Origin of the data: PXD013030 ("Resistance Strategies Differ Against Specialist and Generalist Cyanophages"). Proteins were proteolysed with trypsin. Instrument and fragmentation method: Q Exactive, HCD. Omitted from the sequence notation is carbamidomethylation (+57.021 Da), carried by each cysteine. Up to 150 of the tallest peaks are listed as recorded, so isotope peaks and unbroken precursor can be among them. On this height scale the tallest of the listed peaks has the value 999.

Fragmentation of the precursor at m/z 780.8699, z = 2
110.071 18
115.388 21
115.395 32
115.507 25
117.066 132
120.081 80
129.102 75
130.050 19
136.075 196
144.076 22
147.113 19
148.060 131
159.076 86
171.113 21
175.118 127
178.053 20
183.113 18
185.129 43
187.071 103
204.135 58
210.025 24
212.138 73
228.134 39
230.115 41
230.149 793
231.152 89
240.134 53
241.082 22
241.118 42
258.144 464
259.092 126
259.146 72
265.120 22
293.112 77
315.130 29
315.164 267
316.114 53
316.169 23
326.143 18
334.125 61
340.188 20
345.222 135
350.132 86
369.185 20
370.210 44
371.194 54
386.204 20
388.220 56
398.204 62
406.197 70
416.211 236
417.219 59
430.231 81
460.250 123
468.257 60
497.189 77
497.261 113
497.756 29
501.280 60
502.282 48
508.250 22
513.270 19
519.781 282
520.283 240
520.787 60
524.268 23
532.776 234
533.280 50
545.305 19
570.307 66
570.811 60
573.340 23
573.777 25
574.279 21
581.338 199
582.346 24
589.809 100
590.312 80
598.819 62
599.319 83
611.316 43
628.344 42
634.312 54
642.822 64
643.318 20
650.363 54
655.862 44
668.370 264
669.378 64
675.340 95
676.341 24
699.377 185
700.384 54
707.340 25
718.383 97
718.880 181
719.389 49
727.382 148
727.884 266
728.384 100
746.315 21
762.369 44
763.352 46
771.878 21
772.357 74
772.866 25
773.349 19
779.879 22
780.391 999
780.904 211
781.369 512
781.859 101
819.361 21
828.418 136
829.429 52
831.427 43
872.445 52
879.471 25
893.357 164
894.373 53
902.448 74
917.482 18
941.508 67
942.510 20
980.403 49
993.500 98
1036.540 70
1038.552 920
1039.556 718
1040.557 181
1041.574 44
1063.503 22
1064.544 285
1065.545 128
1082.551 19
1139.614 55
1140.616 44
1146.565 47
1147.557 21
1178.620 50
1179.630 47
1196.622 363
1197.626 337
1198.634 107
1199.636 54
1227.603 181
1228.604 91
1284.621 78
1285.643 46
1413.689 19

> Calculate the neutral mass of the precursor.
Take the m/z, subtract 1.00728, multiply what remains by 2, and you get 1559.725 Da.

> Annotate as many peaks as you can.
- y1-H2O, 130.05
- imm Y, 136.08
- y1, 148.06
- y2-H2O, 259.09
- y3-H2O, 316.11
- int PGGN, 326.14
- y3, 334.13
- int YGE, 350.13
- b3, 369.19
- b4, 468.26
- y4, 497.19
- b10²⁺, 497.26
- b11-NH3²⁺, 524.27
- b11²⁺, 532.78
- b11²⁺ 13C, 533.28
- b5, 581.34
- b5 13C, 582.35
- b13-NH3²⁺, 634.31
- b13²⁺, 642.82
- b13²⁺ 13C, 643.32
- b6-H2O, 650.36
- b6, 668.37
- b6 13C, 669.38
- b14²⁺, 707.34
- precursor-H2O²⁺, 771.88
- precursor-NH3²⁺, 772.36
- b9, 879.47
- y9, 893.36
- y10, 980.40
- b10, 993.50
- b11, 1064.54
- b11 13C, 1065.55
- b12, 1227.60
- b12 13C, 1228.60
- b13, 1284.62
- b14, 1413.69

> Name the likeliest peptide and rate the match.
RPDVISPGGNAYGEE - high, 99%

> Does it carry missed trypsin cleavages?
The peptide contains none.

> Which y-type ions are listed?
y1, y3, y4, y9 and y10.

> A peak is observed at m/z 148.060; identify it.
The peak at m/z 148.060 is y1: the last residue (E), charge 1+.